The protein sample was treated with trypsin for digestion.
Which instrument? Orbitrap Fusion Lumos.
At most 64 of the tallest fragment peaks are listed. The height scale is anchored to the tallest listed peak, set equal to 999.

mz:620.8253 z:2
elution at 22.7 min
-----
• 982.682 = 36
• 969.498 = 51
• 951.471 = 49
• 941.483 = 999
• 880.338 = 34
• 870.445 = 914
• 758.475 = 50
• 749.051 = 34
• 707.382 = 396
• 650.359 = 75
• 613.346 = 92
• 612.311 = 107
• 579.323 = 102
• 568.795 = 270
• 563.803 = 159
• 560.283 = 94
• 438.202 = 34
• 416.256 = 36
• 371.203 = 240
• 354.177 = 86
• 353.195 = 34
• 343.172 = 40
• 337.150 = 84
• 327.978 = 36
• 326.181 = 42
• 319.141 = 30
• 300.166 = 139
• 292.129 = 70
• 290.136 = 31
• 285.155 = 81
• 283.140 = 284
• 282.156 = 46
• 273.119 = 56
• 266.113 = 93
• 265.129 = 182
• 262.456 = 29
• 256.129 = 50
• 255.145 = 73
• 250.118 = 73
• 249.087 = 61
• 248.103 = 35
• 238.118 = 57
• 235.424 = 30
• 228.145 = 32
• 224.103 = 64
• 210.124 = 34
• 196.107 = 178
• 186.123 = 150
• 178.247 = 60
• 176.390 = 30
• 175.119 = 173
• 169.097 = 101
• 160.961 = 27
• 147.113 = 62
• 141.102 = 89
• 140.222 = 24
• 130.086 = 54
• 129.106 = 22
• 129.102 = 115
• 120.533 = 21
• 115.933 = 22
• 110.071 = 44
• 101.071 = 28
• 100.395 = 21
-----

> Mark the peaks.
| m/z | ion |
|---|---|
| 175.119 | y1 +R |
| 416.256 | y3 +QL |
| 579.323 | y4 +Y |
| 650.359 | y5 +A |
| 707.382 | y6 +G |
| 870.445 | y7 +Y |
| 941.483 | y8 +A |
| 563.803 | y9++ +K(+57.02) |
| 300.166 | b2 +NK(+57.02) |
| 371.203 | b3 +A |
| 282.156 | b2-H2O |
| 283.140 | b2-NH3 |
| 353.195 | b3-H2O |
| 354.177 | b3-NH3 |
| 612.311 | precursor-NH3++ |
| 292.129 | int(YQ) |
| 101.071 | Q immonium |

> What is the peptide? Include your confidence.
NK(+57.02)AYGAYQLR (confidence 90%)